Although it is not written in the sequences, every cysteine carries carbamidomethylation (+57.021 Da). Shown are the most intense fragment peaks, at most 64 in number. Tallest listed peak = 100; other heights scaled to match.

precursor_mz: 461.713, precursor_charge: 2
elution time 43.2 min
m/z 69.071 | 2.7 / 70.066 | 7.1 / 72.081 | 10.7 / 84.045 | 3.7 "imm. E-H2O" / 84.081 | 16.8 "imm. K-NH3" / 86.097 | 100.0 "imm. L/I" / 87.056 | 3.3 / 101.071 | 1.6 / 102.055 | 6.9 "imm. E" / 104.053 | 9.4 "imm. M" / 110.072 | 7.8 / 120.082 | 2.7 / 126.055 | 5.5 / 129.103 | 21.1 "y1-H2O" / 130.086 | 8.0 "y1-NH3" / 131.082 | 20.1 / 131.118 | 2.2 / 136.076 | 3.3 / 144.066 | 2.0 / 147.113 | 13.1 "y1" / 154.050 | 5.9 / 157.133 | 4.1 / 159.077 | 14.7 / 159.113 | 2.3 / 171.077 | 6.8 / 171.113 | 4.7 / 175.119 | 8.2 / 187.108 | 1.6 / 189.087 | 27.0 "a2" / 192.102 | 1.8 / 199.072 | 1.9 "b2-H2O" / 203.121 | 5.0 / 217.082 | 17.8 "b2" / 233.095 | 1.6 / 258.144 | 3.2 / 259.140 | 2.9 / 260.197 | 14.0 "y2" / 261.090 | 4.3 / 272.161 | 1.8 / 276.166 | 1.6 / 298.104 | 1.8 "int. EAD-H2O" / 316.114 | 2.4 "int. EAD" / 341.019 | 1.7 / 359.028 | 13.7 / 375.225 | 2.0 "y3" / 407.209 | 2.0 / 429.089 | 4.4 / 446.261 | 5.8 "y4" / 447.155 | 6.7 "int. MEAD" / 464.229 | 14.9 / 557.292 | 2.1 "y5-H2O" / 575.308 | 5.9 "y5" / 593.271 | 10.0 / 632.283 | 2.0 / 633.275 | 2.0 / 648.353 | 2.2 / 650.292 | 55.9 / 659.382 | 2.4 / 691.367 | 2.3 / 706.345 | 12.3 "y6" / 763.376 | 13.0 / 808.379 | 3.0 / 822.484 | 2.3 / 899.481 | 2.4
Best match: SEMEADIK (prob. 0.99)
Modified residues: none | Elemental formula: C37H63N9O16S | Theoretical neutral mass: 921.4113 Da | Cleavages seen: 6 of 7 | Source protein: Protein PALS2 (Pals2, Q9JLB0) | Location: 406-413 | Organism: Mus musculus | Order not fixed by the main ion series: S1-E2
Apparently also in the isolation window: SAIGEGMTR [z=2] - b2 = 159.077; y1 = 175.119; b3 = 272.161; y2 = 276.166; y3 = 407.209; y4 = 464.229; y5 = 593.271; y6 = 650.292; y7 = 763.376

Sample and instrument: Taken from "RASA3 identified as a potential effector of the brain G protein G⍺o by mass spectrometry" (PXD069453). The origin of the sample is Mus musculus. The sample: material: whole brain lysate immunoprecipitate; treatment: control IgG IP; extract: gel plug in-gel tryptic digest. The protease here was trypsin. The instrument was Q Exactive Plus.